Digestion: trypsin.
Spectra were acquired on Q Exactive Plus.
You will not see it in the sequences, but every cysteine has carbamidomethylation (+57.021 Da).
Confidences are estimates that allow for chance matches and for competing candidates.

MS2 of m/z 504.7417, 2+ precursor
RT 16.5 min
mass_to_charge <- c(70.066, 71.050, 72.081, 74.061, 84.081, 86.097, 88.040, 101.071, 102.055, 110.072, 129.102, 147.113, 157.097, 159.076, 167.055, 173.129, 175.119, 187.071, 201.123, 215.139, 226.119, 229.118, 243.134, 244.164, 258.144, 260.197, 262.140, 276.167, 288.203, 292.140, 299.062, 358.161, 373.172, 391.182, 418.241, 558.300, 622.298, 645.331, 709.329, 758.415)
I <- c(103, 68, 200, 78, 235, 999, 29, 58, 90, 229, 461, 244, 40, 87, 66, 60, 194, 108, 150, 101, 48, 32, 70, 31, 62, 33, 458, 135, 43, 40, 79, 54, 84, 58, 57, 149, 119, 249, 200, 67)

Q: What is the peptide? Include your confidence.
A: ADLSGM(ox)SGVR (secure)

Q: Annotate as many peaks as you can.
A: 72.081 imm V; 86.097 imm L/I; 88.040 imm D; 159.076 a2; 175.119 y1; 187.071 b2; 258.144 internal LSG; 373.172 internal DLSG; 418.241 y4; 558.300 y6-CH4SO; 622.298 y6; 645.331 y7-CH4SO; 709.329 y7; 758.415 y8-CH4SO

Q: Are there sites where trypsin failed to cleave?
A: Missed cleavages: none.